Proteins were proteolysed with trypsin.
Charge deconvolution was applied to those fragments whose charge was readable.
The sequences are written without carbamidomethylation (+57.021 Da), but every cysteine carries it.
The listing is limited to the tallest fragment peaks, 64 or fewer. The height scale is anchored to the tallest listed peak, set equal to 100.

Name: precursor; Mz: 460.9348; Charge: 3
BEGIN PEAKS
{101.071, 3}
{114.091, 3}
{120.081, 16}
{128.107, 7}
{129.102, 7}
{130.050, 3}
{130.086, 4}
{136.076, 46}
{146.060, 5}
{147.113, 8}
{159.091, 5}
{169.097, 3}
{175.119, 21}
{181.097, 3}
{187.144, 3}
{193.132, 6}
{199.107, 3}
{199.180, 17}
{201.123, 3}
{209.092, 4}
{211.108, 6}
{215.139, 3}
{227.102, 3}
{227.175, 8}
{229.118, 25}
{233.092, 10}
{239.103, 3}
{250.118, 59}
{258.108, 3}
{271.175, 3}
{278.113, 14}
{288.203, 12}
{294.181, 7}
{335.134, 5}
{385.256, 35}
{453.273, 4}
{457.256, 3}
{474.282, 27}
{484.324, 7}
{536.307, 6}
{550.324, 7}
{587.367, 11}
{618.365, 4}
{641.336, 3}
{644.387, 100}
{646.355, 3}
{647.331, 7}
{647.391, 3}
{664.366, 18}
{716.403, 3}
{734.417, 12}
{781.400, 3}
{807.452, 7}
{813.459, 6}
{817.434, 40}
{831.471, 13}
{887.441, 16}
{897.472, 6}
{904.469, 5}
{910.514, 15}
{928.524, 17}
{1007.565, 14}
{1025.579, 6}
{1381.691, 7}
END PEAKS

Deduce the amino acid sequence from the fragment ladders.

The precursor's neutral mass is 1379.783 Da, given m/z 460.9348 and charge 3+.

y series, read from the C-terminus, starting from water plus a proton (19.018):
y1 175.119: +156.101 = R
y2 288.203: +113.084 = L/I
y3 385.256: +97.053 = P
y4 484.324: +99.068 = V
y5 647.391: +163.067 = Y
y7 831.471: +184.080 = a mass that would fit P + S
y8 928.524: +97.053 = P
y9 1025.579: +97.055 = P
MH+ - last y ion: 355.21 = residues not identified by this step

Reading from the N-terminal end, the b series starts at a proton (1.007):
b2 227.175: +226.168 = maybe L/I + L/I
b4 453.273: +226.098 = a mass that would fit E + P
b5 550.324: +97.051 = P
b? 897.472: +347.148 = residues not identified by this step

Given the precursor mass, the b ion at 227.175 and the y ion at 1025.579 break bonds that are 129.04 apart: E

These steps get as far as <gap 226.168>EPP<gap 184.080>YVPLR, leaving the gaps open. Each L may be isoleucine.

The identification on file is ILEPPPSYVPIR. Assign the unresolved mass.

226.168 Da is IL, whose residues add up to 226.168.
184.080 Da is PS, whose residues add up to 184.085.
Calculated mass 1379.781 Da; observed 1379.783 Da.

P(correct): 0.99
Assignments:
* 136.076 = imm. Y
* 175.119 = y1
* 193.132 = y3^2+
* 199.180 = a2
* 227.175 = b2
* 271.175 = y2-NH3
* 288.203 = y2
* 385.256 = y3
* 453.273 = b4
* 484.324 = y4
* 550.324 = b5
* 647.391 = y5
* 716.403 = b7-H2O
* 813.459 = y7-H2O
* 831.471 = y7
* 897.472 = b8
* 910.514 = y8-H2O
* 928.524 = y8
* 1007.565 = y9-H2O
* 1025.579 = y9